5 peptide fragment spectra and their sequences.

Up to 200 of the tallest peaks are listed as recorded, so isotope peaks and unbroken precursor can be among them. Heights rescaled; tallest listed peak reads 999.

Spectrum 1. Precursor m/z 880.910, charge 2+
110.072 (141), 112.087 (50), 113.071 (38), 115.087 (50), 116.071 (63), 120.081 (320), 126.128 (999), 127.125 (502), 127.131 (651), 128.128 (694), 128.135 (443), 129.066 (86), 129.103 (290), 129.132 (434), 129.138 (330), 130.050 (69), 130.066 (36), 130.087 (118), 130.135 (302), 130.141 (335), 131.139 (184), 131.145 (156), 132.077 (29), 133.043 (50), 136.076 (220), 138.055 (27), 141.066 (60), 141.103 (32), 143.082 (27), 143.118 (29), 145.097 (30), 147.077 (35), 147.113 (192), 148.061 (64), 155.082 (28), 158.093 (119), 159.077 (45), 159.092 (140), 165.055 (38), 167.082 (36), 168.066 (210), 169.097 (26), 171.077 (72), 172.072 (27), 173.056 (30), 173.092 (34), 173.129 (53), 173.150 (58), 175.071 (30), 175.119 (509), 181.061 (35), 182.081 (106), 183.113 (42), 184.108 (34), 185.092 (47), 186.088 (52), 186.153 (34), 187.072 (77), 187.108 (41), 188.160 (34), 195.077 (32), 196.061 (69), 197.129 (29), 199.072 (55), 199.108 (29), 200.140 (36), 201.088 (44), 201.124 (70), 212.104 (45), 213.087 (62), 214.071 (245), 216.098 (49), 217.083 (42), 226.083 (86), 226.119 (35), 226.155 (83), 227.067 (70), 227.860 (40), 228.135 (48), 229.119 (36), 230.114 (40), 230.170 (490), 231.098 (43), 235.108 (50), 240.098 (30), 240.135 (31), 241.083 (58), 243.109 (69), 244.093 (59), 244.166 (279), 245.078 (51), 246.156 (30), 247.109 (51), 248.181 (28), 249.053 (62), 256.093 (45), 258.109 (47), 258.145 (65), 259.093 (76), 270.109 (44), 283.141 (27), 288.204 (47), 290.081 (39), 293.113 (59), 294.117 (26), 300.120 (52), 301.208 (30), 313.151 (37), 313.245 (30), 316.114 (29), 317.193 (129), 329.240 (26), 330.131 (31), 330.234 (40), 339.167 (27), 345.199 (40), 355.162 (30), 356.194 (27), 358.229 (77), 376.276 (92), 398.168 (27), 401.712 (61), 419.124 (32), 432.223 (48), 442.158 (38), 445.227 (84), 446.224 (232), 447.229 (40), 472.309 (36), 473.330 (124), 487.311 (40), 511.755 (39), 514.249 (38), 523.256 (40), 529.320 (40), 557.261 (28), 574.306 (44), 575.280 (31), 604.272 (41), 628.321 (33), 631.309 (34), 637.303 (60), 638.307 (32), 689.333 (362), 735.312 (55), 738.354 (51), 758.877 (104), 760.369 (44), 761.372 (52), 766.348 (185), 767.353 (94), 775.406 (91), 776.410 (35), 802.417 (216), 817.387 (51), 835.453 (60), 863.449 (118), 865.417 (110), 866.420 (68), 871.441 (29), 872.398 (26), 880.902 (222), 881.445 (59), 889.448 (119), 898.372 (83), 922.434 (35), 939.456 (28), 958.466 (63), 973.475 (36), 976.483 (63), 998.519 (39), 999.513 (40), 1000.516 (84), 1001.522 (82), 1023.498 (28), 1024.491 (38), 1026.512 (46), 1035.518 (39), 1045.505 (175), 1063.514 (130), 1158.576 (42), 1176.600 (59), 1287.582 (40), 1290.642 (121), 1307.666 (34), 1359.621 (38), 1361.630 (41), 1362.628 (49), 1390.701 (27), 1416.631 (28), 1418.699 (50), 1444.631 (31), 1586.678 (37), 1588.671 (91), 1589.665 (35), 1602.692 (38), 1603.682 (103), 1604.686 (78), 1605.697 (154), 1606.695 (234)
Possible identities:
  [Acetyl]-SDFNK[TMT6plex]YC[Carbamidomethyl]EEAAR (prob. 90%)
Mods: acetylation on the N-terminus, a TMT 6/10/11-plex tag on K5 and carbamidomethylation on C7; Cleavages seen: 8 of 11; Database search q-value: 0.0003; Precursor neutral mass: 1759.805 Da; Order not fixed by the main ion series: S1-D2, F3-N4
Marked peaks: 175.119 (y1 +R), 246.156 (y2 +A), 317.193 (y3 +A), 575.280 (y5 +EE), 735.312 (y6 +C[Carbamidomethyl]), 898.372 (y7 +Y), 628.321 (y8^2+ +K[TMT6plex]), 758.877 (y10^2+ +FN), 245.078 (b2 +[Acetyl]-SD), 863.449 (b5 +FNK[TMT6plex]), 1026.512 (b6 +Y), 1444.631 (b9 +C[Carbamidomethyl]EE), 158.093 (y1-17), 227.067 (b2-18), 217.083 (a2), 835.453 (a5), 998.519 (a6), 1416.631 (a9), 872.398 (precursor-17^2+), 112.087 (imm R-17), 120.081 (imm F), 133.043 (imm C(cam)), 136.076 (imm Y), 230.170 (whole tag), 126.128 (reporter), 127.125 (reporter), 127.131 (reporter), 128.128 (reporter), 128.135 (reporter), 129.132 (reporter), 129.138 (reporter), 130.135 (reporter), 130.141 (reporter), 131.139 (reporter), 131.145 (reporter), 999.513 (a6 isotope)

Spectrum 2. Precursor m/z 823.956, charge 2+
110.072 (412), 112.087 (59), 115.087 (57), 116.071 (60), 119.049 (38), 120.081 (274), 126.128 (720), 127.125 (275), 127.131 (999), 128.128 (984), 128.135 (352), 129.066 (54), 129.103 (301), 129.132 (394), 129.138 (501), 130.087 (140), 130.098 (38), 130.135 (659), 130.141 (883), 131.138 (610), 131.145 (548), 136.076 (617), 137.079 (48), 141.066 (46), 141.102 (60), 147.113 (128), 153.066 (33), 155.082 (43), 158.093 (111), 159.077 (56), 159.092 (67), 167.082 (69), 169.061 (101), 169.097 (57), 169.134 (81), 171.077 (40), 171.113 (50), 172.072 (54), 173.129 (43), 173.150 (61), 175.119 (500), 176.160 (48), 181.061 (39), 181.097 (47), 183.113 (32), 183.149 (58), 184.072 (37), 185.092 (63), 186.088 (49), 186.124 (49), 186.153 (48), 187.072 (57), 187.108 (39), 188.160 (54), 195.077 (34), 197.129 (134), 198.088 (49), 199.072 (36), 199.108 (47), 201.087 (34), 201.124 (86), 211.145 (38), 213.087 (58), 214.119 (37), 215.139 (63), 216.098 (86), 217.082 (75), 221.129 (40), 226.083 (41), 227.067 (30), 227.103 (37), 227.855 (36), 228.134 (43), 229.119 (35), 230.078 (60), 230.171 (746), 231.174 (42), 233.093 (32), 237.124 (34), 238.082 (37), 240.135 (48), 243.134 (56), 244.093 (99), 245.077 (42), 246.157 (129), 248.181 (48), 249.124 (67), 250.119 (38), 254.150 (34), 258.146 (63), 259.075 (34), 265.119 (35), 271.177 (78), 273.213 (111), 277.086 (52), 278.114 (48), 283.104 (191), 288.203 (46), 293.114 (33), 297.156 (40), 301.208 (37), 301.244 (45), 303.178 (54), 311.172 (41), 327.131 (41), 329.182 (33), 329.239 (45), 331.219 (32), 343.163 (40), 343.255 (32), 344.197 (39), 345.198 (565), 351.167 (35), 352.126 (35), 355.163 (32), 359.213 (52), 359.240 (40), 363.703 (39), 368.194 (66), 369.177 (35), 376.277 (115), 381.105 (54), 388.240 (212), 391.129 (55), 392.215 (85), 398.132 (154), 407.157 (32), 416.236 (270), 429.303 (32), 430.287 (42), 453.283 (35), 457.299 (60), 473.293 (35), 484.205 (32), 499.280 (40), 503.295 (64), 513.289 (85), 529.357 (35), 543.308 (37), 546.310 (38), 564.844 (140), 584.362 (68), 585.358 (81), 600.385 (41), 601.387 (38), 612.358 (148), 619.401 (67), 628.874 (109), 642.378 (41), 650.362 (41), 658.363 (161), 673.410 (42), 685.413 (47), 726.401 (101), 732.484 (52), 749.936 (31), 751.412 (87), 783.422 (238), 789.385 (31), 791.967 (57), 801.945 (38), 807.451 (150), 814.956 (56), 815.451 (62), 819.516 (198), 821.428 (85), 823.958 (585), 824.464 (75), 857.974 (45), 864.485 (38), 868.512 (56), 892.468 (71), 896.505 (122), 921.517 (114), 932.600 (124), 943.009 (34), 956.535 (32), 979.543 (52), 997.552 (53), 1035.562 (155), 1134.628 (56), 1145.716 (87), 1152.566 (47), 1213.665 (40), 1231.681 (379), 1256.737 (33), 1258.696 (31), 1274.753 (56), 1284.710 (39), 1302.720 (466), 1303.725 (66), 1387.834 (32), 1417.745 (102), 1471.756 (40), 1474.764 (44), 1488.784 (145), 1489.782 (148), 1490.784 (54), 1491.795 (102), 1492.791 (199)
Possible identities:
  [TMT6plex]-DAPVNGITFSQLR (prob. 99%)
Mods: a TMT 6/10/11-plex tag on the N-terminus; Cleavages seen: 11 of 12; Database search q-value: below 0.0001; Precursor neutral mass: 1645.897 Da; Order not fixed by the main ion series: S10-Q11
Marked peaks: 175.119 (y1 +R), 288.203 (y2 +L), 503.295 (y4 +SQ), 650.362 (y5 +F), 751.412 (y6 +T), 921.517 (y8 +GI), 1035.562 (y9 +N), 1134.628 (y10 +V), 1231.681 (y11 +P), 1302.720 (y12 +A), 345.198 (b1 +[TMT6plex]-D), 416.236 (b2 +A), 513.289 (b3 +P), 612.358 (b4 +V), 726.401 (b5 +N), 783.422 (b6 +G), 896.505 (b7 +I), 997.552 (b8 +T), 158.093 (y1-17), 271.177 (y2-17), 1284.710 (y12-18), 979.543 (b8-18), 388.240 (a2), 584.362 (a4), 868.512 (a7), 814.956 (precursor-18^2+), 815.451 (precursor-17^2+), 823.958 (precursor^2+), 311.172 (int(PVN)), 329.182 (int(SQL)), 368.194 (int(PVNG)), 112.087 (imm R-17), 120.081 (imm F), 230.171 (whole tag), 126.128 (reporter), 127.125 (reporter), 127.131 (reporter), 128.128 (reporter), 128.135 (reporter), 129.132 (reporter), 129.138 (reporter), 130.135 (reporter), 130.141 (reporter), 131.138 (reporter), 131.145 (reporter), 231.174 (whole tag isotope), 824.464 (precursor^2+ isotope), 1303.725 (y12 isotope)

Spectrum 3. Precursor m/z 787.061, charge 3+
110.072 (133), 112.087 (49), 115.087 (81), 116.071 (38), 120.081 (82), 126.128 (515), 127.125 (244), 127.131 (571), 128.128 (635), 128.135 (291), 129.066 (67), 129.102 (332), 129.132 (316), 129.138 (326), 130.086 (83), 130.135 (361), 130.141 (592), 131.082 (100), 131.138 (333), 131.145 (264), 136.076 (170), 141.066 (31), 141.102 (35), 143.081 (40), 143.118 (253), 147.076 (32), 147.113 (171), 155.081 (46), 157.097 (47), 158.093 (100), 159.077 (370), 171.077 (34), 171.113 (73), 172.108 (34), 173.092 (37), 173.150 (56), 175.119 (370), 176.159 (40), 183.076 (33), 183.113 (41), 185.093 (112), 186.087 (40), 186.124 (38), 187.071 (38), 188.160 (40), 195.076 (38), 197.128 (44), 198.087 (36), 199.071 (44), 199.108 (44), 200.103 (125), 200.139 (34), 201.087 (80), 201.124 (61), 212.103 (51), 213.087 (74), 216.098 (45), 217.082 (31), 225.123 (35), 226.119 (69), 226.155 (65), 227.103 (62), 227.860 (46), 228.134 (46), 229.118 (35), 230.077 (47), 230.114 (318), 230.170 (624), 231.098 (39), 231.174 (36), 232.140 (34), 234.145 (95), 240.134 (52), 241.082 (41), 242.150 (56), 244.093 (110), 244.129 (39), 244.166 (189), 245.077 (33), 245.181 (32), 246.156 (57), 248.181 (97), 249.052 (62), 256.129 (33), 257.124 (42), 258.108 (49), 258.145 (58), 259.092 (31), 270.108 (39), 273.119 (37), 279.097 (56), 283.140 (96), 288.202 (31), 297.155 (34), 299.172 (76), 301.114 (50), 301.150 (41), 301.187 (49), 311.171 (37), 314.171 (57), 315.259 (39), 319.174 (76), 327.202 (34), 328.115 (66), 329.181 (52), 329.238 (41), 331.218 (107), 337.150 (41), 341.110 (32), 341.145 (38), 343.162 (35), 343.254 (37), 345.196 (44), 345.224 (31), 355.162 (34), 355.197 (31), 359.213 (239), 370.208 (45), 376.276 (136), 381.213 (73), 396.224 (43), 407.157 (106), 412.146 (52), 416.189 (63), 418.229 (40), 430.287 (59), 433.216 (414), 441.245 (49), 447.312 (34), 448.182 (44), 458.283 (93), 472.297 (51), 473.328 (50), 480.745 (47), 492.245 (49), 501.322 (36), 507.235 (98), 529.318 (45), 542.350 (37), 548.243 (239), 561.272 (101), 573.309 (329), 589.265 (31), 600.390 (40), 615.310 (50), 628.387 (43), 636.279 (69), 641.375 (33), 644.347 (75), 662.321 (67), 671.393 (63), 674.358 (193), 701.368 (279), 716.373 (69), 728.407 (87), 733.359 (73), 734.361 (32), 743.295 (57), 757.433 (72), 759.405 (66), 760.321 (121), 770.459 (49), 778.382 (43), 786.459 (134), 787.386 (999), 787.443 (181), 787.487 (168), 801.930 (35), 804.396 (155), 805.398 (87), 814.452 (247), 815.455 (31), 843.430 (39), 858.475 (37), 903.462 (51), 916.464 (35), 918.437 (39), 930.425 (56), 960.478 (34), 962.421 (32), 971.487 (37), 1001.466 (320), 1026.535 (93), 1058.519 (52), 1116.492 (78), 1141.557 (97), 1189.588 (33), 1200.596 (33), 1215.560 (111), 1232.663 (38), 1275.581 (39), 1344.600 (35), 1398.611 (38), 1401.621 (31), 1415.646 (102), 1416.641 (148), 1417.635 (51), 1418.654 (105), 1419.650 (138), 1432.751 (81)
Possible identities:
  [TMT6plex]-TSEDAAVGAQAASGADSPAQVAR (prob. 90%)
Mods: a TMT 6/10/11-plex tag on the N-terminus; Cleavages seen: 15 of 22; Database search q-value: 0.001; Precursor neutral mass: 2358.161 Da; Order not fixed by the main ion series: S2-D4, A9-Q10, G14-A15, P18-Q20
Marked peaks: 175.119 (y1 +R), 246.156 (y2 +A), 345.224 (y3 +V), 641.375 (y6 +PAQ), 728.407 (y7 +S), 843.430 (y8 +D), 971.487 (y10 +GA), 1058.519 (y11 +S), 1200.596 (y13 +AA), 331.218 (b1 +[TMT6plex]-T), 662.321 (b4 +SED), 733.359 (b5 +A), 804.396 (b6 +A), 903.462 (b7 +V), 960.478 (b8 +G), 158.093 (y1-17), 112.087 (imm R-17), 230.170 (whole tag), 126.128 (reporter), 127.125 (reporter), 127.131 (reporter), 128.128 (reporter), 128.135 (reporter), 129.132 (reporter), 129.138 (reporter), 130.135 (reporter), 130.141 (reporter), 131.138 (reporter), 131.145 (reporter), 231.174 (whole tag isotope), 734.361 (b5 isotope), 805.398 (b6 isotope)

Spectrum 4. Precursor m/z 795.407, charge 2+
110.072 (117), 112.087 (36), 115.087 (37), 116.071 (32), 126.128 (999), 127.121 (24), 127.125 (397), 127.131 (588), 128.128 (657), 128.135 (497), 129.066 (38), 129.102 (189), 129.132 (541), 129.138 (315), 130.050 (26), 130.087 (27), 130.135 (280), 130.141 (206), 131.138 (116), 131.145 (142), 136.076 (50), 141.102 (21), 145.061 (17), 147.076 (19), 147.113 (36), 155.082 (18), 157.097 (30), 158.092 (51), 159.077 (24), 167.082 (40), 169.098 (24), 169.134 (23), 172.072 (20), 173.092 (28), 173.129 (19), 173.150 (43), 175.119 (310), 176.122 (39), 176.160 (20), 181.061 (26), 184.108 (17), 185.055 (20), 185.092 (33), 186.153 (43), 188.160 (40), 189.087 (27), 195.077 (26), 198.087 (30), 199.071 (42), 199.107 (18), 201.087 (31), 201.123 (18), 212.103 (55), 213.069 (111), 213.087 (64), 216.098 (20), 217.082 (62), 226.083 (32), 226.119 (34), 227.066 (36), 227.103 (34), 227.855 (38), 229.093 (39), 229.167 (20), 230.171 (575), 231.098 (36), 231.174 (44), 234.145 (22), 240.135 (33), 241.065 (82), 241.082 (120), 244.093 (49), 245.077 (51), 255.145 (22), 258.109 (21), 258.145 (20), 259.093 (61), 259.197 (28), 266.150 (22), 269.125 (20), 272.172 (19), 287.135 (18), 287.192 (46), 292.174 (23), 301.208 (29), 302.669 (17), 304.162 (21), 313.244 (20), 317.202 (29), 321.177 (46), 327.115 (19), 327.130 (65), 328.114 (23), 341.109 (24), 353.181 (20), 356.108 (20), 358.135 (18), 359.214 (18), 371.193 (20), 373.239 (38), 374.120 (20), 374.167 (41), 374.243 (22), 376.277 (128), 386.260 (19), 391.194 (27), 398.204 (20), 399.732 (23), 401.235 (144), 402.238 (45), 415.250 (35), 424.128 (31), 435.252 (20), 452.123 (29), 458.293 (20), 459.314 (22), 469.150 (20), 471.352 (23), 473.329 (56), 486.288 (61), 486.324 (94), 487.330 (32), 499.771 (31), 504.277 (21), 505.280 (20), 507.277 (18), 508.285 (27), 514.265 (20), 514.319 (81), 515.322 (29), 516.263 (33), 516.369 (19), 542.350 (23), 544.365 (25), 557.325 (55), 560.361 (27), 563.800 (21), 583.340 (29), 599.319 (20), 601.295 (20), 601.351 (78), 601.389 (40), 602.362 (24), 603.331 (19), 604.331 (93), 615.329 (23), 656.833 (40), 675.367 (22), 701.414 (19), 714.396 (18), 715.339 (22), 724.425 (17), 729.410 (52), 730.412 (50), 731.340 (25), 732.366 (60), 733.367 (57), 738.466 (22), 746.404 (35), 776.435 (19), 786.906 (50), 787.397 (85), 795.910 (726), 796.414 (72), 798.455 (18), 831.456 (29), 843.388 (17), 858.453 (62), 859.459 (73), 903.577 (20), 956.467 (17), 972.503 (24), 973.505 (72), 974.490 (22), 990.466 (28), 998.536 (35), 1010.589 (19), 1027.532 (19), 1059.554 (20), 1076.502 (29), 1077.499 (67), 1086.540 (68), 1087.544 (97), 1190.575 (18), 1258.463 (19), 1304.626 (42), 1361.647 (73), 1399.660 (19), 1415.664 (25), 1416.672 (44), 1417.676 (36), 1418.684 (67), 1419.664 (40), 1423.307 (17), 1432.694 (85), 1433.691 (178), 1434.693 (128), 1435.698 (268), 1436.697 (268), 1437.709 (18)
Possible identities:
  [TMT6plex]-GNLSQENNISER (prob. 99%)
Mods: a TMT 6/10/11-plex tag on the N-terminus; Cleavages seen: 11 of 11; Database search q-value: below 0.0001; Precursor neutral mass: 1588.799 Da; Order not fixed by the main ion series: none
Marked peaks: 175.119 (y1 +R), 304.162 (y2 +E), 391.194 (y3 +S), 504.277 (y4 +I), 732.366 (y6 +NN), 1076.502 (y9 +SQE), 287.192 (b1 +[TMT6plex]-G), 401.235 (b2 +N), 514.319 (b3 +L), 601.351 (b4 +S), 729.410 (b5 +Q), 858.453 (b6 +E), 972.503 (b7 +N), 1086.540 (b8 +N), 158.092 (y1-17), 287.135 (y2-17), 374.167 (y3-17), 601.295 (y5-17), 715.339 (y6-17), 843.388 (y7-18), 583.340 (b4-18), 259.197 (a1), 373.239 (a2), 486.324 (a3), 701.414 (a5), 358.135 (int(ENN)), 112.087 (imm R-17), 230.171 (whole tag), 126.128 (reporter), 127.121 (reporter), 127.125 (reporter), 127.131 (reporter), 128.128 (reporter), 128.135 (reporter), 129.132 (reporter), 129.138 (reporter), 130.135 (reporter), 130.141 (reporter), 131.138 (reporter), 131.145 (reporter), 176.122 (y1 isotope), 231.174 (whole tag isotope), 374.243 (a2 isotope), 402.238 (b2 isotope), 487.330 (a3 isotope), 515.322 (b3 isotope), 733.367 (y6 isotope)

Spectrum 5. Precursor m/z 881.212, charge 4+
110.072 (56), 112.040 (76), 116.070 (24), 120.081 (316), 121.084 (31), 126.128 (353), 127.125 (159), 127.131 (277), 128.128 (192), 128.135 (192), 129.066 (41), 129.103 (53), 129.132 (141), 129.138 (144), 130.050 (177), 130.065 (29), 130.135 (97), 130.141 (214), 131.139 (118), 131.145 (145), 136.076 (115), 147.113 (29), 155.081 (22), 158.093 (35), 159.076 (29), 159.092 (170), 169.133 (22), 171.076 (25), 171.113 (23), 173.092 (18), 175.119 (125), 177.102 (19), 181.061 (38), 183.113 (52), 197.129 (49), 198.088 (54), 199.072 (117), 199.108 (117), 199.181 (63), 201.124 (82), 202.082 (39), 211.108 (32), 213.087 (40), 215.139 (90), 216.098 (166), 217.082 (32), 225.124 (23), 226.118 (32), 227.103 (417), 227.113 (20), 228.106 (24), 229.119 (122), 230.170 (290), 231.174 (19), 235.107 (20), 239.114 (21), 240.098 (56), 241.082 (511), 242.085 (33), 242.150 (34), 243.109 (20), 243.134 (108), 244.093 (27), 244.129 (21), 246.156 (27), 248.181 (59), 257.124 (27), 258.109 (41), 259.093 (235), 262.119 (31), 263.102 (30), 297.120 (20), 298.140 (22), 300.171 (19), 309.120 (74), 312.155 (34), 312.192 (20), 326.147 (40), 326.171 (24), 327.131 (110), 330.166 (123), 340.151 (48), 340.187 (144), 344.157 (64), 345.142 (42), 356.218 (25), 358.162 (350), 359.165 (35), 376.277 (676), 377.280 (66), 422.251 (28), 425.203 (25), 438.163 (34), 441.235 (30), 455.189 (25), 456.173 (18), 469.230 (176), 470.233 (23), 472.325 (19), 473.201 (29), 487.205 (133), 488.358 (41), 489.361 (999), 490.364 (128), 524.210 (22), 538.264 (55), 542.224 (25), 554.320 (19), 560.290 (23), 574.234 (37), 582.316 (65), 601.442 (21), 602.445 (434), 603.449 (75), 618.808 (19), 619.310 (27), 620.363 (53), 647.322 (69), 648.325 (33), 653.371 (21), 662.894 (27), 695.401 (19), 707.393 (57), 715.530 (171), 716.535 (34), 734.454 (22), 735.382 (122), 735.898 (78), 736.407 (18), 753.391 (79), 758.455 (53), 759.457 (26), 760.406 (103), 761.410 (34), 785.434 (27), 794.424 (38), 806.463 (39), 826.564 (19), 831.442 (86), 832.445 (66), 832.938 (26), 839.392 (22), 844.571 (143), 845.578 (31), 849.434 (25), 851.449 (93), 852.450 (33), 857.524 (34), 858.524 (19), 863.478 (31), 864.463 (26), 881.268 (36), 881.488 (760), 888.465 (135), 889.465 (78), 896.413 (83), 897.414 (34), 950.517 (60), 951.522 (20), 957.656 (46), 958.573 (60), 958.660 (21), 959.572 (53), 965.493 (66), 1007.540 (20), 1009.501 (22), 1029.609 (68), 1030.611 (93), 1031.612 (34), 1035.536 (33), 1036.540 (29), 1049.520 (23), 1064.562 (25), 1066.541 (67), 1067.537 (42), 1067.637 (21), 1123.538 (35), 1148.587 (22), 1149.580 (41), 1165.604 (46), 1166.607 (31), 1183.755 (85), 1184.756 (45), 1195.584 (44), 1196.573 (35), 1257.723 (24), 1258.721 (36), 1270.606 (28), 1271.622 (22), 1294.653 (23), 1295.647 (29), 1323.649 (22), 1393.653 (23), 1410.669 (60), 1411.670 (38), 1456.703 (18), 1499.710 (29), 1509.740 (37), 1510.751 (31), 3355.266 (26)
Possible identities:
  [Acetyl]-SEVESQQSQETNGSSK[TMT6plex]FDVPEIELIIK[TMT6plex] (prob. 90%)
Mods: acetylation on the N-terminus, a TMT 6/10/11-plex tag on K16 and a TMT 6/10/11-plex tag on K27; Cleavages seen: 11 of 26; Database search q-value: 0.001; Precursor neutral mass: 3520.819 Da; Order not fixed by the main ion series: S1-E2, Q6-V19, P20-E21
Marked peaks: 376.277 (y1 +K[TMT6plex]), 489.361 (y2 +I), 602.445 (y3 +I), 715.530 (y4 +L), 844.571 (y5 +E), 957.656 (y6 +I), 1183.755 (y8 +PE), 259.093 (b2 +[Acetyl]-SE), 358.162 (b3 +V), 487.205 (b4 +E), 574.234 (b5 +S), 826.564 (y5-18), 241.082 (b2-18), 340.151 (b3-18), 330.166 (a3), 169.133 (int(VP-28)), 197.129 (int(VP)), 198.088 (int(SQ-18)), 199.072 (int(ES-18)), 199.108 (int(PE-28)), 201.124 (int(EV-28)), 211.108 (int(EV-18)), 215.139 (int(EI-28)), 216.098 (int(SQ)), 217.082 (int(ES)), 225.124 (int(EI-18)), 227.103 (int(PE)), 229.119 (int(EV)), 235.107 (int(FD-28)), 240.098 (int(QE-18)), 243.134 (int(EI)), 257.124 (int(QQ)), 258.109 (int(QE)), 263.102 (int(FD)), 312.155 (int(DVP)), 326.147 (int(SQQ-18)), 326.171 (int(VPE)), 327.131 (int(ESQ-18)), 340.187 (int(PEI)), 344.157 (int(SQQ)), 345.142 (int(ESQ)), 356.218 (int(IEL)), 469.230 (int(PEIE)), 473.201 (int(ESQQ)), 582.316 (int(PEIEL)), 620.363 (int(K[TMT6plex]FD)), 695.401 (int(PEIELI)), 707.393 (int(SK[TMT6plex]FD)), 120.081 (imm F), 230.170 (whole tag), 126.128 (reporter), 127.125 (reporter), 127.131 (reporter), 128.128 (reporter), 128.135 (reporter), 129.132 (reporter), 129.138 (reporter), 130.135 (reporter), 130.141 (reporter), 131.139 (reporter), 131.145 (reporter), 121.084 (imm F isotope), 228.106 (int(PE) isotope), 231.174 (whole tag isotope), 242.085 (b2-18 isotope), 359.165 (b3 isotope), 377.280 (y1 isotope), 470.233 (int(PEIE) isotope), 490.364 (y2 isotope), 603.449 (y3 isotope), 716.535 (y4 isotope), 845.578 (y5 isotope), 958.660 (y6 isotope), 1184.756 (y8 isotope)

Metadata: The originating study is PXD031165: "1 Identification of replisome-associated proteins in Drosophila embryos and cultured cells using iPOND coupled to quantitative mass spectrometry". The biological material was derived from Drosophila melanogaster. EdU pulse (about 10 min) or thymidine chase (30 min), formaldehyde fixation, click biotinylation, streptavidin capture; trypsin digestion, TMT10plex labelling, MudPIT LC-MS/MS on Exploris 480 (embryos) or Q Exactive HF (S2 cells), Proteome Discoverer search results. Sample details: extract: iPOND streptavidin pull-down of EdU-labelled nascent chromatin; multiplexed conditions: EdU pulse and thymidine chase replicates. Enzymatic digestion was performed using trypsin. Fragmentation used: HCD.